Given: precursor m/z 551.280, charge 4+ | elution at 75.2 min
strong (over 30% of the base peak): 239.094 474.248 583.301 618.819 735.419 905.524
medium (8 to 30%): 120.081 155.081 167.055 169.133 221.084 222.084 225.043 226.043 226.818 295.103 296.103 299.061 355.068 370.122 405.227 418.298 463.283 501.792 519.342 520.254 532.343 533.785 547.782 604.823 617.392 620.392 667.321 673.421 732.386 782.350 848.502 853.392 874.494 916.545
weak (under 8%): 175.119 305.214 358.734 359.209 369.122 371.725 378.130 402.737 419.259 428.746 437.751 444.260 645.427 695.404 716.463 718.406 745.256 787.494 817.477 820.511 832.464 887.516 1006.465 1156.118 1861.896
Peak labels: {"175.119": "y1", "405.227": "y3", "520.254": "y4", "667.321": "y5", "782.350": "y6", "853.392": "y7", "695.404": "b3", "832.464": "b4", "474.248": "b5^2", "547.782": "b6^2", "583.301": "b7^2", "618.819": "b8^2", "378.130": "int DFD", "120.081": "immonium F", "305.214": "whole tag"}
Peptide call: FK(+304.21)DHDFAAIADFDMVR (high, 99%)
Modifications: a TMTpro tag on K2 | Molecular formula: C94[13C]7H149N23[15N]2O28S | Monoisotopic mass: 2201.0900 Da | Cleavages seen: 12 of 15 | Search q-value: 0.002 | Order not shown by the fragments: F1-D3, M14-V15

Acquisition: The proteins underwent trypsin digestion. Spectrometer: Orbitrap Fusion Lumos.